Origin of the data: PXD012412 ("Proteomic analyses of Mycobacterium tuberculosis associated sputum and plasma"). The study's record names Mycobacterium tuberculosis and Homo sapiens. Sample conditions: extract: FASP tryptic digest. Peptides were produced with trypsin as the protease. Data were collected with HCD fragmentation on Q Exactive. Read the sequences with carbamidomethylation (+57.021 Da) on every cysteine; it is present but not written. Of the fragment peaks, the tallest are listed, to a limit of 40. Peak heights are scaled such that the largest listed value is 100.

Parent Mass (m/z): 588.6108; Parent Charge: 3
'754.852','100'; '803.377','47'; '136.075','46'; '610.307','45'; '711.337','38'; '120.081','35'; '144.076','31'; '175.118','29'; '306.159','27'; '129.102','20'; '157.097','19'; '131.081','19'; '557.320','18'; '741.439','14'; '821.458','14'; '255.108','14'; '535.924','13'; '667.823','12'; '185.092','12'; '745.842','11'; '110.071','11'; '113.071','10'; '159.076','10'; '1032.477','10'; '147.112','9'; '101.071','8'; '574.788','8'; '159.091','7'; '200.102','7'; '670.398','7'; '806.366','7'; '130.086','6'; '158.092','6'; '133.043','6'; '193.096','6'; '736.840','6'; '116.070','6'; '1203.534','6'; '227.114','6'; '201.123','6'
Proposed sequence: GTPSSDAVSRLEEEMR (confidence 99%)
Modified residues: none
Chemical formula: C70H118N22O29S
Bond coverage: 9 of 15
Species: Homo sapiens
Precursor neutral mass: 1762.811 Da
Specificity: one end was not made by the enzyme
Residues the ladder does not order: G1-T2, V8-R10, L11-E14
What each peak is:
  754.852 y13 2+
  803.377 y14 2+
  610.307 y10 2+
  711.337 y12 2+
  175.118 y1
  306.159 y2
  157.097 int PS-CO
  131.081 a2
  535.924 y14 3+
  667.823 y11 2+
  185.092 int PS
  745.842 y13-H2O 2+
  159.076 b2
  1032.477 y8-NH3
  574.788 y9 2+
  806.366 y6
  158.092 y1-NH3